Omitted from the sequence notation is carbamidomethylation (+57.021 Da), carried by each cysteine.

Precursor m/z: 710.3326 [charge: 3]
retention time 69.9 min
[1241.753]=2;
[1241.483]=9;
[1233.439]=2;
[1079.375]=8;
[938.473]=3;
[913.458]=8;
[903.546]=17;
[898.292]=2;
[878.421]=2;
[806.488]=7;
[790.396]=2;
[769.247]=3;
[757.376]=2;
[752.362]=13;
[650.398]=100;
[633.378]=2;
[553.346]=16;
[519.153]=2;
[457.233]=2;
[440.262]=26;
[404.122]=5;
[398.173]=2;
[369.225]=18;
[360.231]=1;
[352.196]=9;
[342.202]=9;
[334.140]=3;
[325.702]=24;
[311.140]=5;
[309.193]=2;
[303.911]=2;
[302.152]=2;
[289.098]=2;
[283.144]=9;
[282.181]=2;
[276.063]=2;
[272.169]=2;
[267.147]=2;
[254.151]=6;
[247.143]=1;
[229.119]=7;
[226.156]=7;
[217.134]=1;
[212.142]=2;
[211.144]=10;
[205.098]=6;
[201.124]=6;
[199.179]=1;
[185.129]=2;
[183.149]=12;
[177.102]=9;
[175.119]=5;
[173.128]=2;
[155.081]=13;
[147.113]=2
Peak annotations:
- y1 +R, 175.119
- y2 +P, 272.169
- y3 +P, 369.225
- y4 +A, 440.262
- y5 +L, 553.346
- y6 +P, 650.398
- y6²⁺, 325.702
- y8 +GV, 806.488
- y9 +P, 903.546
- b2 +YF, 311.140
- b3 +S, 398.173
- b9, 1079.375
- y3-NH3, 352.196
- y6-NH3, 633.378
- a2, 283.144
- internal-PG, 155.081
- internal-PL-CO, 183.149
- internal-LA, 185.129
- internal-PL, 211.144
- internal-PGV, 254.151
- internal-DC, 276.063
- internal-PLA, 282.181
- internal-CGA, 289.098
- internal-FPG, 302.152
- internal-ADF, 334.140
- internal-DCGA, 404.122
ID: YFSYDCGADFPGVPLAPPR
Confidence in the match: 99%
Molecular formula: C99H137N23O28S; Precursor mass error: +1.7 ppm; Explained intensity: 73%; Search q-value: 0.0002; Species: Homo sapiens; Measured neutral mass: 2127.976 Da; Residues whose order the peaks leave open: Y1-F2, Y4-D9, G12-V13

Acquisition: Sample species: Homo sapiens. Peptides were generated by digestion with trypsin. Note that the instrument was Q Exactive.